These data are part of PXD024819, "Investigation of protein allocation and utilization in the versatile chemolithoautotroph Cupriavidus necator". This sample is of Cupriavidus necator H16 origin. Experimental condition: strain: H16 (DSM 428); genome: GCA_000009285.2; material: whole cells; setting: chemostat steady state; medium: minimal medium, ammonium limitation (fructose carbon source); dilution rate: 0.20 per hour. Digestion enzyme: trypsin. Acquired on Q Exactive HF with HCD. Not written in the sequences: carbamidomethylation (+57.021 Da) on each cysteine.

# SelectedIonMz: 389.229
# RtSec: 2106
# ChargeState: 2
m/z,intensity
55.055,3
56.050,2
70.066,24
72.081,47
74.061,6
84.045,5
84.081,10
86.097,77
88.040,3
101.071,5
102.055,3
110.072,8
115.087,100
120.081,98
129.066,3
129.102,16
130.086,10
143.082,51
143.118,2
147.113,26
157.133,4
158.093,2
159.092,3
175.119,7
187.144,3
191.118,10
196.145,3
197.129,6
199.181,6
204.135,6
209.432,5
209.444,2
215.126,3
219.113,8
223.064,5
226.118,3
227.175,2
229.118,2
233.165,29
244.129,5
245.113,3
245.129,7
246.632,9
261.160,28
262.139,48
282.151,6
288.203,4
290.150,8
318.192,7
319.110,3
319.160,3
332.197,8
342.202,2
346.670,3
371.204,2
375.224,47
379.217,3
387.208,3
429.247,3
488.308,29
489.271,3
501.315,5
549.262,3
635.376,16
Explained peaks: 147.113 (y(1)) | 262.139 (y(2)) | 375.224 (y(3)) | 488.308 (y(4)) | 635.376 (y(5)) | 318.192 (y(5)^2) | 143.082 (b(2)) | 290.150 (b(3)) | 129.102 (y(1)-H2O) | 130.086 (y(1)-NH3) | 244.129 (y(2)-H2O) | 245.113 (y(2)-NH3) | 115.087 (a(2)) | 191.118 (internal AF-CO) | 199.181 (internal LI-CO) | 219.113 (internal AF) | 227.175 (internal LI) | 229.118 (internal ID) | 233.165 (internal FL-CO) | 261.160 (internal FL) | 332.197 (internal AFL) | 342.202 (internal LID) | 489.271 (internal FLID) | 84.081 (immonium K-NH3) | 86.097 (immonium L/I) | 88.040 (immonium D) | 120.081 (immonium F)
Matches:
- AAFLIDK - confident
Molecular formula: C37H60N8O10
Monoisotopic mass: 776.4432 Da
Intensity explained: 75%
Bond coverage: 5 of 6
Protein match: Pyruvate dehydrogenase E1 component (pdhA, Q59097)
Residues: 41-47
Organism: Cupriavidus necator
Residues the ladder does not order: none